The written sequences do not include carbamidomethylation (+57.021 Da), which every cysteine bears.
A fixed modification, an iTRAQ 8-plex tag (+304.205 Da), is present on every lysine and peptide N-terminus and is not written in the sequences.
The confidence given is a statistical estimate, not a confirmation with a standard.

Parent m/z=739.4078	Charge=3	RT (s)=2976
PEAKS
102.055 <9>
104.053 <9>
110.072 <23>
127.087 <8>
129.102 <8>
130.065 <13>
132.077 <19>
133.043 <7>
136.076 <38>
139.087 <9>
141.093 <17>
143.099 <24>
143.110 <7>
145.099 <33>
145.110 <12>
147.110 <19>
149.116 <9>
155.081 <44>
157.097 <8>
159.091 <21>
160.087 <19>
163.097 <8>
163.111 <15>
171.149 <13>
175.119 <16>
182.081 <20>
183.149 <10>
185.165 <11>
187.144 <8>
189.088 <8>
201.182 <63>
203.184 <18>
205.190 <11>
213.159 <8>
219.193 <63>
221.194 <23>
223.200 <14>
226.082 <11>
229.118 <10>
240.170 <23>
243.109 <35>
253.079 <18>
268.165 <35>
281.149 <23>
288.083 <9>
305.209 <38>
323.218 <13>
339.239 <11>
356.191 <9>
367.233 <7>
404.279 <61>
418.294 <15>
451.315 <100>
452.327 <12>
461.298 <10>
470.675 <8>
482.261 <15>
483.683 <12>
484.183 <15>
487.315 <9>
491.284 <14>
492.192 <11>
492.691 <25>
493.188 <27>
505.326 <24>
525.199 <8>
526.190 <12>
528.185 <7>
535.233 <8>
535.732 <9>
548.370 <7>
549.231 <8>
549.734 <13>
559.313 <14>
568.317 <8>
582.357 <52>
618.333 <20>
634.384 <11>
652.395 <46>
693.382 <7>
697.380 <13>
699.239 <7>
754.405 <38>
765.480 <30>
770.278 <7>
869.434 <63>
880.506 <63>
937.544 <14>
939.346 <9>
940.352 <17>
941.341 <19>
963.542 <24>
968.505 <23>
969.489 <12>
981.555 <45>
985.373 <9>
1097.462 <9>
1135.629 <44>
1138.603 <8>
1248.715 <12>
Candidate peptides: {"VTFIDTPGLVDGDMK": 0.99}
Mass error: -0.2 ppm
Bonds covered: 14 of 14
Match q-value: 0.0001
Protein's organism: Penaeus vannamei
Neutral mass: 2215.202 Da
Matched peaks: 104.053 -> Imm-M; 268.165 -> int(PGL); 288.083 -> int(DGD); 367.233 -> int(PGLV); 404.279 -> b1; 451.315 -> y1; 482.261 -> int(PGLVD); 487.315 -> b2-H2O; 505.326 -> b2; 582.357 -> y2; 618.333 -> y9^2; 634.384 -> b3-H2O; 652.395 -> b3; 697.380 -> y3; 754.405 -> y4; 765.480 -> b4; 869.434 -> y5; 880.506 -> b5; 963.542 -> b6-H2O; 968.505 -> y6; 981.555 -> b6; 1135.629 -> b8; 1138.603 -> y8; 1248.715 -> b9

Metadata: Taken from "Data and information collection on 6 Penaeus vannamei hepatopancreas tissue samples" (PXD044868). The sample was sourced from Penaeus vannamei. Experimental condition: material: hepatopancreas; treatment: white spot syndrome virus infection; time: 12 h post infection. The protein sample was treated with trypsin for digestion. The experiment used Q Exactive HF as its mass spectrometer.